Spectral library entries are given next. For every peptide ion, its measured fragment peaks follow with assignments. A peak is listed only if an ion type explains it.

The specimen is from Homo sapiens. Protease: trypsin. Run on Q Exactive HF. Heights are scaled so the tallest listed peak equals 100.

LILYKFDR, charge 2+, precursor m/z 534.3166
84.0812 6 immonium K-NH3
86.0967 100 immonium L/I
112.0859 4 immonium R-NH3
120.0805 24 immonium F
121.0853 4 immonium F iso1
136.0757 20 immonium Y
158.0917 5 y1-NH3
175.1187 15 y1
199.1803 36 a2
227.1749 38 b2
340.2582 4 b3
565.3121 23 y4
728.3715 34 y5
841.4506 21 y6
Assignment confidence: 98%